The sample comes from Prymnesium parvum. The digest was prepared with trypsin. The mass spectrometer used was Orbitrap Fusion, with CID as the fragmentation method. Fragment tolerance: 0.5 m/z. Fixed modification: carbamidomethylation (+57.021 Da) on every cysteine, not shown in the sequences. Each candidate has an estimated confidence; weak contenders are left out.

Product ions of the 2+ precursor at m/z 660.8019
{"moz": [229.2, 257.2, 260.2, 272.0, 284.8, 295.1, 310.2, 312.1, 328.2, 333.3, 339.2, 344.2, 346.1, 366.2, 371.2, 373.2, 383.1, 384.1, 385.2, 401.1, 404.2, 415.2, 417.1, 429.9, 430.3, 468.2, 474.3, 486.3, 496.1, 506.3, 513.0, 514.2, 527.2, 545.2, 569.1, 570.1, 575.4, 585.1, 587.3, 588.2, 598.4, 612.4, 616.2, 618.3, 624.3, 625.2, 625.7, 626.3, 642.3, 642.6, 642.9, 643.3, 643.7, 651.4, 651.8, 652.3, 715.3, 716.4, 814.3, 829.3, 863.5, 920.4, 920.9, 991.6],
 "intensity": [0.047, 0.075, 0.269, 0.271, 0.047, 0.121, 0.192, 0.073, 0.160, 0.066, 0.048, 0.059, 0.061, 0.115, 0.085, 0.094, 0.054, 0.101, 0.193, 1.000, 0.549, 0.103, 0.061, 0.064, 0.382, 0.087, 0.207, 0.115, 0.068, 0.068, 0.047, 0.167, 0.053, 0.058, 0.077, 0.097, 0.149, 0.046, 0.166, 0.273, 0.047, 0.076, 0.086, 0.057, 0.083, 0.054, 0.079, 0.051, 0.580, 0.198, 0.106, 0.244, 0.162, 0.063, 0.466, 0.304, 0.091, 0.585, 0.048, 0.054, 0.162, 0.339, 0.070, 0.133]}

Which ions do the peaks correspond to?
346.1 y3
474.3 y5
716.4 y8
863.5 y9
920.4 y10
991.6 y11
575.4 y13++
229.2 b3
401.1 b5
328.2 y3-H2O
312.1 b4-H2O
383.1 b5-H2O
384.1 b5-NH3
587.3 b7-H2O
715.3 b9-H2O
373.2 a5
430.3 a6
588.2 y6 or b7-NH3
651.8 precursor-H2O++

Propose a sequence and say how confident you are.
GNGTAGFGANGANGR
Confidence: confident, 99%

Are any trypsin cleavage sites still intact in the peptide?
No missed cleavages.